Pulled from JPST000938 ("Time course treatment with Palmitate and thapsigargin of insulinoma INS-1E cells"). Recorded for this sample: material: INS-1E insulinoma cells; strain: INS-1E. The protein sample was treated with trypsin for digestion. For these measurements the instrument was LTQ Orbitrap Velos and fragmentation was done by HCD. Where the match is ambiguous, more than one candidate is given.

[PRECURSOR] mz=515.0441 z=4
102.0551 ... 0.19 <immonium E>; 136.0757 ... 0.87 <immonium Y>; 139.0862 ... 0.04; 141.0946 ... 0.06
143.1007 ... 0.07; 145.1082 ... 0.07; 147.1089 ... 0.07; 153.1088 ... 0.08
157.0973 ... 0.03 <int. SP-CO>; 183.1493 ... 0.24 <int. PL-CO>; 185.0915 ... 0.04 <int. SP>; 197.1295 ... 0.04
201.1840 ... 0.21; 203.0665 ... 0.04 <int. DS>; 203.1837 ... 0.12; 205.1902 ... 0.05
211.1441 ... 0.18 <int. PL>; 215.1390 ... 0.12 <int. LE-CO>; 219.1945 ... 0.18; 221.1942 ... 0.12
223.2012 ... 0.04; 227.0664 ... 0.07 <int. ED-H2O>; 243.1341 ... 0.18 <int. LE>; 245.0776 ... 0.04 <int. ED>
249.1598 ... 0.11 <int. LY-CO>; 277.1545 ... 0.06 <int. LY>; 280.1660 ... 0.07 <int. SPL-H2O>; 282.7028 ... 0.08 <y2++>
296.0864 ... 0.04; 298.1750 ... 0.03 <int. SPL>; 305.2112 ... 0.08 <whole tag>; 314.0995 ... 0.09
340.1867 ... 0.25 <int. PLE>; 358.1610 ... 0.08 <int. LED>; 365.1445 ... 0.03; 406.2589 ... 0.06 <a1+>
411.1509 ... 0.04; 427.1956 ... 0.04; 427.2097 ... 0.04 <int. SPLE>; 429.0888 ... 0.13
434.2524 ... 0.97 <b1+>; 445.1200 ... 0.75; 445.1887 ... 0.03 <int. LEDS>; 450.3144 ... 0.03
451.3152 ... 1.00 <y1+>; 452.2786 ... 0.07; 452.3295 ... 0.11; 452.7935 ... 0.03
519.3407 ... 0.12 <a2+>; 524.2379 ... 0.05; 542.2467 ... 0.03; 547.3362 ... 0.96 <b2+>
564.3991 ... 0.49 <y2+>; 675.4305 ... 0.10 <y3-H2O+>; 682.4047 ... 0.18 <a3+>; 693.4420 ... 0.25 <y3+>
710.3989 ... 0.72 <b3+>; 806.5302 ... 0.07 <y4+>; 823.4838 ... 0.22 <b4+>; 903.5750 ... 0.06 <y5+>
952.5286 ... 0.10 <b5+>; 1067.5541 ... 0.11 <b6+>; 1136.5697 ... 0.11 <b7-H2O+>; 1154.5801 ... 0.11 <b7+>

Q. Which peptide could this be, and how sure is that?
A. [iTRAQ8plex]-ELYLEDSPLELK[iTRAQ8plex]
How sure: 99%

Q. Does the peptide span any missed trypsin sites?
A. Missed sites: 0.

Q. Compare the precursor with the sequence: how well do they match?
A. By calculation the m/z is 515.0461, which means an error of -3.9 ppm.

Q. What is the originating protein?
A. Nuclear pore membrane glycoprotein 210 (Nup210, P11654, Rattus norvegicus), residues 127 to 138.